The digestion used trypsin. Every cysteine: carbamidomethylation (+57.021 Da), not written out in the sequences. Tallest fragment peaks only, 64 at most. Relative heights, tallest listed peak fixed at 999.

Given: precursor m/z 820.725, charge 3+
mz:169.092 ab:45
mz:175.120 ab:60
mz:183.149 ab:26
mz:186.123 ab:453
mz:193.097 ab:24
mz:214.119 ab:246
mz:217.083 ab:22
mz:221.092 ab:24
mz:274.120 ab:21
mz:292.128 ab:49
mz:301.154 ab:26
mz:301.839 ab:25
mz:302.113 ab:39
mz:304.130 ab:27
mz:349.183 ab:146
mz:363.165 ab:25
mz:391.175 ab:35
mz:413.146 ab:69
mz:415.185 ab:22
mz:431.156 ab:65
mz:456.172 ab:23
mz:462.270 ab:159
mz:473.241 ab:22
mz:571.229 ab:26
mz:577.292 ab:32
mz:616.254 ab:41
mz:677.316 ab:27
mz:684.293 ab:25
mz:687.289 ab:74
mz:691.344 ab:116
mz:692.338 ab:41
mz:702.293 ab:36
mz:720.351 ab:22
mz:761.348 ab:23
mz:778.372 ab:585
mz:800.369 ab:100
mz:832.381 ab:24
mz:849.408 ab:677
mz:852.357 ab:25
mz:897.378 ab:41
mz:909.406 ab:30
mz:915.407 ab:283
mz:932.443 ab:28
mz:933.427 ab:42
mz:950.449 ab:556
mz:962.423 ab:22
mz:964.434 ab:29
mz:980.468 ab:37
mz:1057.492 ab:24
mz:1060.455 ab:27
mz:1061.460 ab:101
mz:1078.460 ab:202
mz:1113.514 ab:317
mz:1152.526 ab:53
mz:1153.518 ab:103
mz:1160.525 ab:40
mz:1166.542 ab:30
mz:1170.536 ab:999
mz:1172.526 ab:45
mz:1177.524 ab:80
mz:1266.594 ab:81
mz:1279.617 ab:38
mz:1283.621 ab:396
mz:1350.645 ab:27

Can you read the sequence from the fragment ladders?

The uncharged mass of the precursor at m/z 820.725 (3+) is 2459.153 Da.

y ions: C-terminus first, starting mass water plus a proton (19.018):
y1 175.120: +156.102 = R
y3 349.183: +174.063 = tentatively S + S
y4 462.270: +113.087 = L/I
y5 577.292: +115.022 = D
y6 691.344: +114.052 = N
y7 778.372: +87.028 = S
y8 849.408: +71.036 = A
y9 950.449: +101.041 = T
y10 1113.514: +163.065 = Y
y11 1170.536: +57.022 = G
y12 1283.621: +113.085 = L/I
From the last y ion to the whole peptide (MH+): 1176.54 = an unassigned stretch

From a start of one proton (1.007), the b ions read from the N-terminal end:
b2 214.119: +213.112 = perhaps G + R, or N + V (order unknown)
b3 301.154: +87.035 = S
b? 616.254: +315.100 = an unassigned stretch
b? 687.289: +71.035 = A
b? 800.369: +113.080 = L/I
b? 915.407: +115.038 = D
b? 1078.460: +163.053 = Y
b? 1177.524: +99.064 = V

What the steps support is {213.112}S{315.100}ALDYVLGYTASNDL{174.063}R; they leave the rest open. Each L may be isoleucine.

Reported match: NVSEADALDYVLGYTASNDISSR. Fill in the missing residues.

Gap 213.112 -> NV (213.111)
Gap 315.100 -> EAD (315.107)
Gap 174.063 -> SS (174.064)
Calculated mass 2459.145 Da; observed 2459.153 Da.

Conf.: confident
Interpreted peaks:
- y1, 175.120
- a2, 186.123
- internal-GY-CO, 193.097
- b2, 214.119
- internal-SE, 217.083
- internal-GY, 221.092
- b3, 301.154
- y3, 349.183
- internal-DALD, 415.185
- y4, 462.270
- y5, 577.292
- b6, 616.254
- b7, 687.289
- y6, 691.344
- y7-NH3, 761.348
- y7, 778.372
- b8, 800.369
- y8-NH3, 832.381
- y8, 849.408
- b9-H2O, 897.378
- b9, 915.407
- y9-H2O, 932.443
- y9-NH3, 933.427
- y9, 950.449
- y18++, 980.468
- b10-H2O, 1060.455
- b10-NH3, 1061.460
- b10, 1078.460
- y10, 1113.514
- y11-H2O, 1152.526
- y11-NH3, 1153.518
- b11-NH3, 1160.525
- y11, 1170.536
- b11, 1177.524
- y12-NH3, 1266.594
- y12, 1283.621